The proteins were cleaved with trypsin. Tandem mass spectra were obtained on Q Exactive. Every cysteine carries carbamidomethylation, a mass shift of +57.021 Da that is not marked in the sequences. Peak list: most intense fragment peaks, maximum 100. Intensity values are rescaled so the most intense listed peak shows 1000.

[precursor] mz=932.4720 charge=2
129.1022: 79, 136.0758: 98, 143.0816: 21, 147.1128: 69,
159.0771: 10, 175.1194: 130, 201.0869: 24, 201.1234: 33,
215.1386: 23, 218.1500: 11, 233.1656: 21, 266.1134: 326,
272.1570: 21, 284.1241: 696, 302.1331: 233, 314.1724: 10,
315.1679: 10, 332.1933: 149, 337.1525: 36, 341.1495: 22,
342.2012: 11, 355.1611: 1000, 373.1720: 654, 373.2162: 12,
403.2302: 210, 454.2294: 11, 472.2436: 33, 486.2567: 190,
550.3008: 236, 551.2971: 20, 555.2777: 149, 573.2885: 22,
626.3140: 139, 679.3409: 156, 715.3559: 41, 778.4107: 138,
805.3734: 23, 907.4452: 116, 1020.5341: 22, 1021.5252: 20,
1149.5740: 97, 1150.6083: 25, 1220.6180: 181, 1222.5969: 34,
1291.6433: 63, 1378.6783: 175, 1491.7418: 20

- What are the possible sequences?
  [+42.0106]-ASTALSAAELEVEFANAK [confident]

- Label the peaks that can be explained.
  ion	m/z
y1-H2O	129.1022
internal-AA	143.0816
y1	147.1128
internal-SA	159.0771
b2	201.0869
y2-NH3	201.1234
y2	218.1500
b3-H2O	284.1241
b3	302.1331
internal-AEL	314.1724
y3-NH3	315.1679
y3	332.1933
internal-LEV	342.2012
b4-H2O	355.1611
b4	373.1720
y4	403.2302
b5	486.2567
y5	550.3008
b6-H2O	555.2777
b6	573.2885
b7-H2O	626.3140
y6	679.3409
b8	715.3559
y7	778.4107
y8	907.4452
y9	1020.5341
y10	1149.5740
y11	1220.6180
y12	1291.6433
y13	1378.6783